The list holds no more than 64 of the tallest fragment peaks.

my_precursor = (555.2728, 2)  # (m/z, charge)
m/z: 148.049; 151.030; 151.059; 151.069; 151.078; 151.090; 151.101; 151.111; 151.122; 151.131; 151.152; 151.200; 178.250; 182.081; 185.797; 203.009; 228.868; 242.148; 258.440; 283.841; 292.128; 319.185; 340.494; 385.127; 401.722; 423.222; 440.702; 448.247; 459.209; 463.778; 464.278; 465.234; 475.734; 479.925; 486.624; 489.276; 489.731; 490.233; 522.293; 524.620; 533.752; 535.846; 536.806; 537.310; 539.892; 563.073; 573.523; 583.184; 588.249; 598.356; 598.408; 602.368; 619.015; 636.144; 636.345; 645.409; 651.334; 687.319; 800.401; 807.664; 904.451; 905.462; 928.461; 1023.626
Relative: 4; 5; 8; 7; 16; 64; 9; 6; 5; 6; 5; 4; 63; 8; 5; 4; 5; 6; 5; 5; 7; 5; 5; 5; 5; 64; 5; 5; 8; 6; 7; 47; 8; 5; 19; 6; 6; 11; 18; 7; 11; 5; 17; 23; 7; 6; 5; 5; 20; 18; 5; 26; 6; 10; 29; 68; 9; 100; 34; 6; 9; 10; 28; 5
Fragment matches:
182.081 → y1+
423.222 → y3+
522.293 → y4+
651.334 → y5+
459.209 → b4+
588.249 → b5+
687.319 → b6+
800.401 → b7+
928.461 → b8+
292.128 → y2-H2O+
Candidate sequences:
1. SELEEVIQY [near certain, 99%]
Calculated monoisotopic mass: 1108.5288 Da; Intensity explained: 31%; Bond coverage: 5 of 8; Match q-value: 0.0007; Species: Homo sapiens; Neutral mass: 1108.531 Da

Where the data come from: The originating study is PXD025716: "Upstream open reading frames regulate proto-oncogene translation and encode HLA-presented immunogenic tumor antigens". In terms of species, the sample is from Homo sapiens. Sample details: material: CD34-enriched hematopoietic progenitor cells from mobilized blood; clinical group: benign (no hematological malignancy); extract: HLA class I peptides (W6/32 immunoaffinity); method: nano-LC-MS/MS, Orbitrap Fusion Lumos, CID, positive. Digestion protocol: none (no protease). Peptide fragmentation: CID.